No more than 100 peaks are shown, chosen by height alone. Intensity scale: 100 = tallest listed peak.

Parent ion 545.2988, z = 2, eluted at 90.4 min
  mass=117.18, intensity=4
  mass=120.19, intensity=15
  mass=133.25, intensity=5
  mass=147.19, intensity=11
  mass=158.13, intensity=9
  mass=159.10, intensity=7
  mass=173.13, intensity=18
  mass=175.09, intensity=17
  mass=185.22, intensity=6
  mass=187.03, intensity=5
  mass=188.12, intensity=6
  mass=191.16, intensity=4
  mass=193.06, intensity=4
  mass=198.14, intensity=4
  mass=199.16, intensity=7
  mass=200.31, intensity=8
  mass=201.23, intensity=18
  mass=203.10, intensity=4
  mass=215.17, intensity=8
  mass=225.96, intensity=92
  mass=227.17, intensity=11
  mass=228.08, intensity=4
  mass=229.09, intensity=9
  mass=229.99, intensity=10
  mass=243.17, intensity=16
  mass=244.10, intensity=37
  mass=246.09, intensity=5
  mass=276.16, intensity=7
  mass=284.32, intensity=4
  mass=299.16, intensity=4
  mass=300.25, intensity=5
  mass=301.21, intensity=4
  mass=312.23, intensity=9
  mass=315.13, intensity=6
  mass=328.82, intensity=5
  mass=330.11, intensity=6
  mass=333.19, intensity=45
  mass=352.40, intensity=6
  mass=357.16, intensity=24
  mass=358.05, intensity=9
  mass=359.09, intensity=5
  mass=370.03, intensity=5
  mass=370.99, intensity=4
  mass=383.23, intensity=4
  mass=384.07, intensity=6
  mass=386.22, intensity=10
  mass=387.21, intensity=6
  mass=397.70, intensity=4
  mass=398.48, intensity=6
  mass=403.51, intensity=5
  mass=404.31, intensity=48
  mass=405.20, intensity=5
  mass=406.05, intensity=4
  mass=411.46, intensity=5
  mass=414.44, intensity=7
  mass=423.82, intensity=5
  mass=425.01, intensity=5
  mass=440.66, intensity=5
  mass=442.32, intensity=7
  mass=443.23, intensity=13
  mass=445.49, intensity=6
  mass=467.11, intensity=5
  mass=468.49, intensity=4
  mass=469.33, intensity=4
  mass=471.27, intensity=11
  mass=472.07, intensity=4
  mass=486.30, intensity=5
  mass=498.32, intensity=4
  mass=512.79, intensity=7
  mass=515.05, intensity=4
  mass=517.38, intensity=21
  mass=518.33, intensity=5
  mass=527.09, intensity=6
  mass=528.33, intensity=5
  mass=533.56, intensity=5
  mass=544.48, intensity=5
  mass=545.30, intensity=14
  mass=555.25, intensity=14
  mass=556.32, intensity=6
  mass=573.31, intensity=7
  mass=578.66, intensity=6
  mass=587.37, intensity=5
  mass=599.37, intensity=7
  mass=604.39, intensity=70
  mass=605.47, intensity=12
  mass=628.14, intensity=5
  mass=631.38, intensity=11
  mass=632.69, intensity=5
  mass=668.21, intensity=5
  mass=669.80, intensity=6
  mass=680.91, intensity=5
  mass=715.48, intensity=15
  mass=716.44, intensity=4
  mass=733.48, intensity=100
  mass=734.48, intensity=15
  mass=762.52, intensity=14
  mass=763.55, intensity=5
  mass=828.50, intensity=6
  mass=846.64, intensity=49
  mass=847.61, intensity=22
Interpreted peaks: y1-NH3 = 158.13 | y1 = 175.09 | b2 = 244.10 | y3-H2O = 315.13 | y3 = 333.19 | b3 = 357.16 | y7 = 733.48 | y7 isotope = 734.48 | y8 = 846.64 | y8 isotope = 847.61
Assignment: DKLATVEASR
Posterior probability: 0.90
Alternatives: none found
Modifications: none
Chemical formula: C45H80N14O17
Calculated monoisotopic mass: 1088.5826 Da
Error: +0.4 ppm
Cleavages seen: 4 of 9
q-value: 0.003
Species: Methylorubrum extorquens
Observed mass: 1088.583 Da
Residues whose order the peaks leave open: D1-K2, A4-E7, A8-S9

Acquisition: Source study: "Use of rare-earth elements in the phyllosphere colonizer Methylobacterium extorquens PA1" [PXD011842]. Organism of origin: Methylorubrum extorquens PA1. Experimental condition: strain: PA1; material: bacterial cells. Digestion: trypsin. MS instrument: Orbitrap Fusion | fragmentation: HCD. Fragment tolerance: 0.5 m/z.